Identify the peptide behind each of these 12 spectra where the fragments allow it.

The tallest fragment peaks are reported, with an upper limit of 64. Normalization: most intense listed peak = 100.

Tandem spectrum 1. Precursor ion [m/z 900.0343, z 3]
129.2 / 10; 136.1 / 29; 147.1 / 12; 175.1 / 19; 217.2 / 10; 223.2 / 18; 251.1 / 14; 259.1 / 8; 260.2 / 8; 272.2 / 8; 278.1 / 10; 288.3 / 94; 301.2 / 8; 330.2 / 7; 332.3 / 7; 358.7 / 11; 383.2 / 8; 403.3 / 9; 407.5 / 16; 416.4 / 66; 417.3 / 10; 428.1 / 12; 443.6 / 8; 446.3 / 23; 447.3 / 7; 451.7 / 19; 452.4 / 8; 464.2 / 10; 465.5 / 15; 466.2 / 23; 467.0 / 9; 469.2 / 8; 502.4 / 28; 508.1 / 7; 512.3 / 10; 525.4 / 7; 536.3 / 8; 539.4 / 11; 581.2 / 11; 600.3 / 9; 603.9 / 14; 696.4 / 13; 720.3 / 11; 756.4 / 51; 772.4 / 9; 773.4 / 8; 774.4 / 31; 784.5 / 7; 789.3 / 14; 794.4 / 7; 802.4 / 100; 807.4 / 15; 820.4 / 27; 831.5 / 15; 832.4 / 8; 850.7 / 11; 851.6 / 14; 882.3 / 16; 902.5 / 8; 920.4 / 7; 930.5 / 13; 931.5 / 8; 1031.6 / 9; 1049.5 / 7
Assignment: HIVNHDDVFEESEELSS(ph)DEEMK
Reliability: 60%
Not ruled out: HIVNHDDVFEESEELS(ph)SDEEMK, probability 35%
Matched peaks, taking the likeliest candidate: 147.1 y1 +K; 278.1 y2 +M; 536.3 y4 +EE; 251.1 b2 +HI; 464.2 b4 +VN; 301.2 b5++ +H; 358.7 b6++ +D; 831.5 b7 +D; 416.4 b7++; 930.5 b8 +V; 539.4 b9++ +F; 603.9 b10++ +E; 129.2 y1-H2O; 260.2 y2-H2O; 720.3 y6-H3PO4; 807.4 y7-H3PO4; 920.4 y8-H3PO4; 525.4 y9-H3PO4++; 802.4 y13-H2O++; 332.3 b3-H2O; 223.2 a2; 902.5 a8; 832.4 b7 13C; 931.5 b8 13C

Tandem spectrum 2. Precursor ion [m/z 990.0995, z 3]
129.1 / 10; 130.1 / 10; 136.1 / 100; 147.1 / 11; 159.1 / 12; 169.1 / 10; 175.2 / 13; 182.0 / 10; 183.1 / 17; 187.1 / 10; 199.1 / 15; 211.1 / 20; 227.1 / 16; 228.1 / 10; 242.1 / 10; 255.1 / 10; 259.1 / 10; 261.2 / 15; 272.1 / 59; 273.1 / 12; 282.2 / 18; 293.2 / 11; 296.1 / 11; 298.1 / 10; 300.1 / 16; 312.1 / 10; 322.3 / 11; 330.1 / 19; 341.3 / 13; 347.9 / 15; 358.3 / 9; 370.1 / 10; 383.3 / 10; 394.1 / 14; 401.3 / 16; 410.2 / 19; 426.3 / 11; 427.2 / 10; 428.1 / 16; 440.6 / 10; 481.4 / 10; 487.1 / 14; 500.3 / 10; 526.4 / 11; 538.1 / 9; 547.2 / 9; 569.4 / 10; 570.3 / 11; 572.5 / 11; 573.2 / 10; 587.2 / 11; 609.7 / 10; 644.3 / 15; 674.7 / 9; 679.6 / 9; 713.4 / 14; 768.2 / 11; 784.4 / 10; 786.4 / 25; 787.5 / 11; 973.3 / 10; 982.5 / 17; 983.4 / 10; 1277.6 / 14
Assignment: unknown

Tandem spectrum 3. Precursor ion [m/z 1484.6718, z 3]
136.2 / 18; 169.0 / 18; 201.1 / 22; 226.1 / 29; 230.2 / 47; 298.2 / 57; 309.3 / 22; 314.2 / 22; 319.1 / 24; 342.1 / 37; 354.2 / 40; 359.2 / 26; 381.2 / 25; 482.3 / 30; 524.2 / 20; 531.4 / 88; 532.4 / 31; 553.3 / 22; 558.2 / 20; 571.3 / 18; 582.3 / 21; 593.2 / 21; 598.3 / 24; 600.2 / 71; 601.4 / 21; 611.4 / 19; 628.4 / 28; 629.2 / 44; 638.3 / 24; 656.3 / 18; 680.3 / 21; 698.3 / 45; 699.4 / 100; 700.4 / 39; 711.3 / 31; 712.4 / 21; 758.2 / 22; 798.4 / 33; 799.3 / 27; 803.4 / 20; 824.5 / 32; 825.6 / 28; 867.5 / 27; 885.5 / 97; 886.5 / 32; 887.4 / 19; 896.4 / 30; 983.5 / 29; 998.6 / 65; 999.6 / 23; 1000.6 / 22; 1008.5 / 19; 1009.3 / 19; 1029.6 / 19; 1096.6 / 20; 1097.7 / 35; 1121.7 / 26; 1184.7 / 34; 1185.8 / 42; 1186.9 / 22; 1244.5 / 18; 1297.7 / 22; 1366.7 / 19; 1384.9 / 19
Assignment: none found

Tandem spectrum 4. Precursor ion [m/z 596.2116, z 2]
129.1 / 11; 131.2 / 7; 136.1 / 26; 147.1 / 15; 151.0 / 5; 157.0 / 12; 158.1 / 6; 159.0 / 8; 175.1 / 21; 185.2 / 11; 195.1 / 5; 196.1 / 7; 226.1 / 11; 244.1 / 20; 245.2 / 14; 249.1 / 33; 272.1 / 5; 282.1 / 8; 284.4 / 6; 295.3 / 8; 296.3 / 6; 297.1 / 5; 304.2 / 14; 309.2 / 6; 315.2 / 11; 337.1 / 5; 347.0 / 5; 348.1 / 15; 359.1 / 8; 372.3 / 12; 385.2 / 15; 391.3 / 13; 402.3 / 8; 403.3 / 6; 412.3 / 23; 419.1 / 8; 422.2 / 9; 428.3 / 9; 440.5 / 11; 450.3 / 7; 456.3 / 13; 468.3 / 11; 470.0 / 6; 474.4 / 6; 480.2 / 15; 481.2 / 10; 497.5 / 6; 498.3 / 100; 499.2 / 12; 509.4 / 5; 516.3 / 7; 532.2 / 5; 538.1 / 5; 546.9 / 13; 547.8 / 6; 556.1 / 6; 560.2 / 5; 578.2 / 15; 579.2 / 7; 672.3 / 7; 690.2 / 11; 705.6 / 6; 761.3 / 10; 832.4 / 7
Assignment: SSSAAS(ph)SDDER
Reliability: 60%
Not ruled out: SSSAASS(ph)DDER, probability 35%
Matched peaks, taking the likeliest candidate: 304.2 y2 +ER; 419.1 y3 +D; 516.3 y4-H2O; 690.2 y6-H3PO4; 761.3 y7-H3PO4; 832.4 y8-H3PO4; 244.1 b3-H2O; 315.2 b4-H2O; 560.2 b7-H3PO4; 147.1 a2; 157.0 b2-H2O or y1-H2O; 175.1 y1 or b2

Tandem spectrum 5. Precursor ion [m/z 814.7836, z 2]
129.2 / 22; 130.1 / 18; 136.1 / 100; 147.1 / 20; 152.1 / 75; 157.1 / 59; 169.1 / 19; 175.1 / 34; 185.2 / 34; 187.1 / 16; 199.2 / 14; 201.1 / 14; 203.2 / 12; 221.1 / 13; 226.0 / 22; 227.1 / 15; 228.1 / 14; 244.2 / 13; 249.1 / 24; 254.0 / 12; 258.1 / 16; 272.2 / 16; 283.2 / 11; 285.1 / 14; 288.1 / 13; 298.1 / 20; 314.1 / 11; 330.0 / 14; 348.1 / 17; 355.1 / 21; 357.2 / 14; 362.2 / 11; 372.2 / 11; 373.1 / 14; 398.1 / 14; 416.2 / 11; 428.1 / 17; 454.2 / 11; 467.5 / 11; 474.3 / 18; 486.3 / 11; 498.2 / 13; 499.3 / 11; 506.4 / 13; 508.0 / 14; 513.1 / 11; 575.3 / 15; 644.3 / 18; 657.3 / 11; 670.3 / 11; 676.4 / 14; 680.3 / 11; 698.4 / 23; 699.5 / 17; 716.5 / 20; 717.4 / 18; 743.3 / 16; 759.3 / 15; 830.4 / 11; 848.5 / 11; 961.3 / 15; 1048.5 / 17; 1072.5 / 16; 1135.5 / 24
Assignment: no peptide assigned

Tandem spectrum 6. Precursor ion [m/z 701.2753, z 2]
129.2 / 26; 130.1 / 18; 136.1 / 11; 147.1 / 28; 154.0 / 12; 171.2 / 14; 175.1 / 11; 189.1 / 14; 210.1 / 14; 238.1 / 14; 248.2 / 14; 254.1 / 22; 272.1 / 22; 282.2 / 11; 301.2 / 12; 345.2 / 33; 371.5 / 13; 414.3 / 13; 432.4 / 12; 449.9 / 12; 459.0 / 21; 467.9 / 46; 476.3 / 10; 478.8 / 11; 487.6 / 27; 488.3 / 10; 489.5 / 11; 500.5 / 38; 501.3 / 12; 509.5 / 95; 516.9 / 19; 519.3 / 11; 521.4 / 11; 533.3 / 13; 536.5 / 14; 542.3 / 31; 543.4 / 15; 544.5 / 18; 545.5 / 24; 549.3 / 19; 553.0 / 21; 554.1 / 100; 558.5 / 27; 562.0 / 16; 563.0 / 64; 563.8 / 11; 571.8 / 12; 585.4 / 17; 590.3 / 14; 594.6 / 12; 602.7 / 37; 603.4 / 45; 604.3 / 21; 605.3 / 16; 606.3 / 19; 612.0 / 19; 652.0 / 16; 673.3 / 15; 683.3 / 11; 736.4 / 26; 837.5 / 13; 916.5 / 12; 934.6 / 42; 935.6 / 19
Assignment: TST(ph)PTGHGAS(ph)PTK
Reliability: 75%
Not ruled out: TST(ph)PT(ph)GHGASPTK, probability 10%; T(ph)STPTGHGAS(ph)PTK, probability 5%
Matched peaks, taking the likeliest candidate: 147.1 y1 +K; 248.2 y2 +T; 345.2 y3 +P; 516.9 y10++; 189.1 b2 +TS; 129.2 y1-H2O; 414.3 y4-H3PO4; 542.3 y6-H3PO4; 736.4 y8-H3PO4; 837.5 y9-H3PO4; 934.6 y10-H3PO4; 467.9 y10-H3PO4++; 171.2 b2-H2O; 272.1 b3-H3PO4; 543.4 y6-H3PO4 13C

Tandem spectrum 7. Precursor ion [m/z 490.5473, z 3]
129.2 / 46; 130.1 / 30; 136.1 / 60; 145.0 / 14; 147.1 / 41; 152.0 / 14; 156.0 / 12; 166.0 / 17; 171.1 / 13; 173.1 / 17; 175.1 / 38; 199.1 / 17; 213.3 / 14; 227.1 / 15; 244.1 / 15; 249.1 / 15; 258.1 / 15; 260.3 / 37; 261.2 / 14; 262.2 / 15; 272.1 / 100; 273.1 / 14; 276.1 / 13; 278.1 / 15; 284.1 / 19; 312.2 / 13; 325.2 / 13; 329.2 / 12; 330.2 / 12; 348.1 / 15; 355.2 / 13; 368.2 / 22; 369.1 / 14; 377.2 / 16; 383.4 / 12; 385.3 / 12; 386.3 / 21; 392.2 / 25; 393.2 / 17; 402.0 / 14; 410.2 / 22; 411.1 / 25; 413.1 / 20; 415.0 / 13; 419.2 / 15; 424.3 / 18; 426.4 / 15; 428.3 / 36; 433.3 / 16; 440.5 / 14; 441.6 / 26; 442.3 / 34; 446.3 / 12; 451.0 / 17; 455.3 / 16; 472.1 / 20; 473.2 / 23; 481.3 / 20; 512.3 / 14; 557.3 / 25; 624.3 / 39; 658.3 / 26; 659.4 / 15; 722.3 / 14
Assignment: STSQLS(ph)QTESGHK
Reliability: 90%
Not ruled out: -
Matched peaks: 147.1 y1 +K; 284.1 y2 +H; 428.3 y4 +SG; 557.3 y5 +E; 658.3 y6 +T; 276.1 b3 +STS; 129.2 y1-H2O; 410.2 y4-H2O; 258.1 b3-H2O; 171.1 b2-H2O or y3++; 659.4 y6 13C

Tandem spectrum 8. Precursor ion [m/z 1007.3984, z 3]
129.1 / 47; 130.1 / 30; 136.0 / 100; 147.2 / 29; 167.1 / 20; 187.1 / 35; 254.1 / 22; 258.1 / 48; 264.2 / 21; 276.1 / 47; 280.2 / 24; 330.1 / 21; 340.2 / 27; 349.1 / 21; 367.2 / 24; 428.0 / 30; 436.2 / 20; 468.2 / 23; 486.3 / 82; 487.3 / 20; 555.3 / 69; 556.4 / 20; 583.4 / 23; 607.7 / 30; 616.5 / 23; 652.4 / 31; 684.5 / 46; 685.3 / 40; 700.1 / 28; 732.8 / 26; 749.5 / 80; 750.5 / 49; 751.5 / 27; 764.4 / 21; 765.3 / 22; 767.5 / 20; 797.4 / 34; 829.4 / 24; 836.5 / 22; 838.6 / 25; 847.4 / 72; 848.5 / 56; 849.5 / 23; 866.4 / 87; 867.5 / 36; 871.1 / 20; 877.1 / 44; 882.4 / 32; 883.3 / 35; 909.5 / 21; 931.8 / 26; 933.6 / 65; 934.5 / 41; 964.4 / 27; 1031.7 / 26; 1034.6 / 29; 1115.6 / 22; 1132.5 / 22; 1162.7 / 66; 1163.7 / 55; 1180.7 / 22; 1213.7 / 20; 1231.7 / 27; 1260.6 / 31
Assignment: DVS(ph)DERLS(ph)PAKS(ph)PSLS(ph)PSPPS(ph)PIEK
Reliability: 65%
Not ruled out: DVS(ph)DERLS(ph)PAKSPS(ph)LS(ph)PSPPS(ph)PIEK, probability 15%; DVS(ph)DERLS(ph)PAKS(ph)PS(ph)LSPSPPS(ph)PIEK, probability 10%
Matched peaks, taking the likeliest candidate: 147.2 y1 +K; 276.1 y2 +E; 486.3 y4 +PI; 847.4 y7 +PPS(ph); 934.5 y8 +S; 1031.7 y9 +P; 700.1 y12++ +SLS(ph); 931.8 y16++; 129.1 y1-H2O; 555.3 y5-H3PO4; 652.4 y6-H3PO4; 749.5 y7-H3PO4; 829.4 y7-H2O; 836.5 y8-H3PO4; 933.6 y9-H3PO4; 882.4 y16-H3PO4++; 765.3 b6-NH3; 797.4 b7-H3PO4; 964.4 b8-H3PO4; 1132.5 b10-H3PO4; 1260.6 b11-H3PO4; 187.1 a2; 1213.7 y11-H3PO4 or y21-H3PO4++; 487.3 y4 13C; 556.4 y5-H3PO4 13C

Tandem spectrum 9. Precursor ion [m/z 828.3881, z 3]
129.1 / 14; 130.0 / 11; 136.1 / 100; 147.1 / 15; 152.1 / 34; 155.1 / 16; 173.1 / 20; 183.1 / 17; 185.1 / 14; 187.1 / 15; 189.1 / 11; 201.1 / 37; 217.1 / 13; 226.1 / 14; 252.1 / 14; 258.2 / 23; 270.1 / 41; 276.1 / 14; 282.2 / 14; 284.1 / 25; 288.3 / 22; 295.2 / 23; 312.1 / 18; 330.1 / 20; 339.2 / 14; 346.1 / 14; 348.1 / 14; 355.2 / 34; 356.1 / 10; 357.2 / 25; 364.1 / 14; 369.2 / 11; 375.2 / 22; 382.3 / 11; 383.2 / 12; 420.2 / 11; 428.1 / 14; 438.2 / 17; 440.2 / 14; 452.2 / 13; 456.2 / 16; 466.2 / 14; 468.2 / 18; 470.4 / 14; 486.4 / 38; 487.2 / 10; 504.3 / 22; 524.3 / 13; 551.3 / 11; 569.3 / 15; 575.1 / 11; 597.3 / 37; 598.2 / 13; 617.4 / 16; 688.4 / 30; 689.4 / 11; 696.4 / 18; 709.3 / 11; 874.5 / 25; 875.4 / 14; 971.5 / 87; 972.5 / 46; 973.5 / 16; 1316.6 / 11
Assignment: ISSLSVTSS(ph)PQSEEPGEALEVEK
Reliability: 50%
Not ruled out: ISSLS(ph)VTSSPQSEEPGEALEVEK, probability 15%; ISSLSVTS(ph)SPQSEEPGEALEVEK, probability 15%; ISSLSVT(ph)SSPQSEEPGEALEVEK, probability 10%; something else, probability 10%
Matched peaks, taking the likeliest candidate: 147.1 y1 +K; 276.1 y2 +E; 375.2 y3 +V; 504.3 y4 +E; 617.4 y5 +L; 874.5 y8 +GEA; 971.5 y9 +P; 486.4 y9++; 1316.6 y12 +SEE; 201.1 b2 +IS; 288.3 b3 +S; 129.1 y1-H2O; 258.2 y2-H2O; 357.2 y3-H2O; 183.1 b2-H2O; 270.1 b3-H2O; 383.2 b4-H2O; 470.4 b5-H2O; 569.3 b6-H2O; 173.1 a2; 688.4 y6 or b7; 875.4 y8 13C; 972.5 y9 13C

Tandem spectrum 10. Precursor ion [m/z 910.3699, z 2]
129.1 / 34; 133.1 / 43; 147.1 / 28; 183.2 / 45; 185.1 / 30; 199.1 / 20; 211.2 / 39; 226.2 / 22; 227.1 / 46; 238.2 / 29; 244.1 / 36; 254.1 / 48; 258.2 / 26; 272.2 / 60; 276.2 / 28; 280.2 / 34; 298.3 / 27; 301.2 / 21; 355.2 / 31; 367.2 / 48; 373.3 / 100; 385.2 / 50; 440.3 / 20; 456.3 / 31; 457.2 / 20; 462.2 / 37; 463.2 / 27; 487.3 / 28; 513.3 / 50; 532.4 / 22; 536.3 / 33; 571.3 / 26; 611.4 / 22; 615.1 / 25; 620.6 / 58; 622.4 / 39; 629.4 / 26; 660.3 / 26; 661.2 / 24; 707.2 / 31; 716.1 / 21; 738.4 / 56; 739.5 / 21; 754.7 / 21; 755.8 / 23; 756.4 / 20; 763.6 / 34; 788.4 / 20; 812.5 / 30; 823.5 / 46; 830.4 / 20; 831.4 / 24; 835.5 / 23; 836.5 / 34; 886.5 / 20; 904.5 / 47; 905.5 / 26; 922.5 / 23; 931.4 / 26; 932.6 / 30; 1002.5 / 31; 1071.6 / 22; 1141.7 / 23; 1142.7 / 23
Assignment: LPSSPAS(ph)PS(ph)PKGT(ph)PEK
Reliability: 60%
Not ruled out: LPSS(ph)PASPS(ph)PKGT(ph)PEK, probability 25%; LPS(ph)SPASPS(ph)PKGT(ph)PEK, probability 10%
Matched peaks, taking the likeliest candidate: 147.1 y1 +K; 276.2 y2 +E; 373.3 y3 +P; 611.4 y5 +GT(ph); 836.5 y7 +PK; 211.2 b2 +LP; 298.3 b3 +S; 385.2 b4 +S; 129.1 y1-H2O; 258.2 y2-H2O; 456.3 y4-H3PO4; 513.3 y5-H3PO4; 738.4 y7-H3PO4; 1002.5 y9-H3PO4; 756.4 y14-H3PO4++; 280.2 b3-H2O; 367.2 b4-H2O; 622.4 b7-H3PO4; 886.5 b9-H3PO4; 788.4 b15-H3PO4++; 183.2 a2

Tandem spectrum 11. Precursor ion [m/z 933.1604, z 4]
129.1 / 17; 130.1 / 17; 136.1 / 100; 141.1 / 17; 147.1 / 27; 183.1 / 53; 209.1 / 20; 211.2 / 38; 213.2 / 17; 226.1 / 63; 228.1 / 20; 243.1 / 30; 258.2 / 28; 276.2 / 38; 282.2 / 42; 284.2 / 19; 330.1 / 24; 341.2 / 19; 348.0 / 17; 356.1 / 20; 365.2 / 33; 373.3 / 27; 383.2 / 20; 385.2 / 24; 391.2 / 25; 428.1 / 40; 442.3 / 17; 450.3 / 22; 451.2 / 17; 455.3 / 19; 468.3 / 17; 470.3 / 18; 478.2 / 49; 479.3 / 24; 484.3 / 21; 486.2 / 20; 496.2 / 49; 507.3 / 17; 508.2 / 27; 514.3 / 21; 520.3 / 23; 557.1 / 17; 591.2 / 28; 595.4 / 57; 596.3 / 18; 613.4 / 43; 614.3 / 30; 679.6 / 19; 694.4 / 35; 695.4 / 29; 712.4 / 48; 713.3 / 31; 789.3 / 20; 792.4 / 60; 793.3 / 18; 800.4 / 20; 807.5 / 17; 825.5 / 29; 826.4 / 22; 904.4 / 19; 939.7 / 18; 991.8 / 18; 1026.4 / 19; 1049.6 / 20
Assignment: none found

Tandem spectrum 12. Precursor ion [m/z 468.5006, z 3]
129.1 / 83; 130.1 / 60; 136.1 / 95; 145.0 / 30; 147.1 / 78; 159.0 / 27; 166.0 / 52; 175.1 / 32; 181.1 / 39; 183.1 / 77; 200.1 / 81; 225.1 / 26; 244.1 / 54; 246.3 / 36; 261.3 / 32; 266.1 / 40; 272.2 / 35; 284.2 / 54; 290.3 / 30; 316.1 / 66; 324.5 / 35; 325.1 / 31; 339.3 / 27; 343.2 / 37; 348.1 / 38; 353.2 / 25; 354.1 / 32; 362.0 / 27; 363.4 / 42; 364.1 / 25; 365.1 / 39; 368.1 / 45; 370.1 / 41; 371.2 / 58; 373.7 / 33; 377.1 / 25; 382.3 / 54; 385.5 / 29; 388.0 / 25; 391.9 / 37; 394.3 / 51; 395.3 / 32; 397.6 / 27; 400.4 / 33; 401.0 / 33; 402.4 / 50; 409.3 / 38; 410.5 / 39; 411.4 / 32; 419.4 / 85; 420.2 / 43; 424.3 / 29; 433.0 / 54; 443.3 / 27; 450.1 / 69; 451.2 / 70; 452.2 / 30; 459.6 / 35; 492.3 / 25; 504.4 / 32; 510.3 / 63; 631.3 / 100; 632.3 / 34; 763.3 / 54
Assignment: AQS(ph)GTDSS(ph)PEHK
Reliability: 70%
Not ruled out: AQSGT(ph)DSS(ph)PEHK, probability 15%; AQSGTDS(ph)S(ph)PEHK, probability 5%
Matched peaks, taking the likeliest candidate: 147.1 y1 +K; 284.2 y2 +H; 510.3 y4 +PE; 200.1 b2 +AQ; 424.3 b4 +S(ph)G; 492.3 y4-H2O; 339.3 y5++ or a3

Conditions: The biological source of the sample is Mus musculus. Measured on Orbitrap Fusion Lumos. Fragments were measured at unit resolution, so match them within 0.5 m/z.